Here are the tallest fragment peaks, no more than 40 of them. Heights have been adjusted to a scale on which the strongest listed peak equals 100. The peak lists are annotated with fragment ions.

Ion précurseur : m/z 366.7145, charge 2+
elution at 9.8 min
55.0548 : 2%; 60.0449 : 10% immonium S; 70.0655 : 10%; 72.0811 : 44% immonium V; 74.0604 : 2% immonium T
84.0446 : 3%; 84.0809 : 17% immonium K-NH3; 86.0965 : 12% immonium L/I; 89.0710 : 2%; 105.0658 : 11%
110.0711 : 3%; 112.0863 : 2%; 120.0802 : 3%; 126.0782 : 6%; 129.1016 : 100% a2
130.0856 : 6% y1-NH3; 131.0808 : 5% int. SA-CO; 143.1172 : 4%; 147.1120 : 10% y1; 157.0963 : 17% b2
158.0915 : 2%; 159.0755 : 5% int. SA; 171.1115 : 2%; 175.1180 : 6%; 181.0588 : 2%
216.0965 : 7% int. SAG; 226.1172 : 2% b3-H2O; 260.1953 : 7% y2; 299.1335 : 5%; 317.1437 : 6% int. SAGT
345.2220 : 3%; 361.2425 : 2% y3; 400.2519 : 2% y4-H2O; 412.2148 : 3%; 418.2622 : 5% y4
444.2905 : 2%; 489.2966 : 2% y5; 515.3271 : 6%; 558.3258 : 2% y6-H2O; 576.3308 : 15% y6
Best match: GVSAGTLK (99%)
Modifications: none
Monoisotopic mass: 731.4178 Da
Mass error: -4.5 ppm

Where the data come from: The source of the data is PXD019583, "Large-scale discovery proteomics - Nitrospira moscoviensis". Sample species: Nitrospira moscoviensis. Conditions of this sample: run type: fraction series; strain: M-1; genome: NZ_CP011801.1; material: cells; medium: NOB mineral salts medium with nitrite; setting: membrane bioreactor, steady state; extract: soluble protein fraction, high pH reversed-phase fractionated; fraction: high pH fraction 2. The proteins underwent trypsin digestion. What were the spectra measured on? Q Exactive.